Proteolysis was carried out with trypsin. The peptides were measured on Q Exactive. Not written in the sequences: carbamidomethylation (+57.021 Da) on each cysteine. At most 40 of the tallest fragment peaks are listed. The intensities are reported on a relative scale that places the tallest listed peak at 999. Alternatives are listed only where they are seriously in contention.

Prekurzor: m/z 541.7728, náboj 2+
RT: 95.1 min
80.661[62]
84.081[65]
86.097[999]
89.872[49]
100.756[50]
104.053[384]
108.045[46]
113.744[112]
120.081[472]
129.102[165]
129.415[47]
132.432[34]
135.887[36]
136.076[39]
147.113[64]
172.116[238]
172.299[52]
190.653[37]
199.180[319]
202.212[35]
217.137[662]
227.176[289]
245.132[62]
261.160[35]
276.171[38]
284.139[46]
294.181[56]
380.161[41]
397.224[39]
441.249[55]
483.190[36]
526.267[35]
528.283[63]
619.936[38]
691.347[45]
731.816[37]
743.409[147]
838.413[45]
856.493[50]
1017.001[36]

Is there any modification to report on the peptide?
No, none.

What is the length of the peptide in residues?
8 residues in total.

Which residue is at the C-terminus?
Lysine [K].

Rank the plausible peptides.
MLFYSFFK
Confidence in the match: secure, 99%
Runners-up: none close

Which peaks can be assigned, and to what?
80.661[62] [?]
84.081[65] [imm(K-NH3)]
86.097[999] [imm(L/I)]
89.872[49] [?]
100.756[50] [?]
104.053[384] [imm(M)]
108.045[46] [?]
113.744[112] [?]
120.081[472] [imm(F)]
129.102[165] [y1-H2O]
129.415[47] [?]
132.432[34] [?]
135.887[36] [?]
136.076[39] [imm(Y)]
147.113[64] [y1]
172.116[238] [?]
172.299[52] [?]
190.653[37] [?]
199.180[319] [?]
202.212[35] [?]
217.137[662] [a2]
227.176[289] [?]
245.132[62] [b2]
261.160[35] [int LF]
276.171[38] [y2-H2O]
284.139[46] [?]
294.181[56] [y2]
380.161[41] [?]
397.224[39] [?]
441.249[55] [y3]
483.190[36] [?]
526.267[35] [?]
528.283[63] [y4]
619.936[38] [?]
691.347[45] [y5]
731.816[37] [?]
743.409[147] [?]
838.413[45] [y6]
856.493[50] [?]
1017.001[36] [?]

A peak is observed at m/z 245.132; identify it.
m/z 245.132: b2, the first 2 residues (ML), charge 1+.

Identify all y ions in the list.
y1, y2, y3, y4, y5 and y6.

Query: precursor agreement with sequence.
Theoretical m/z 541.7726; mass error +0.3 ppm.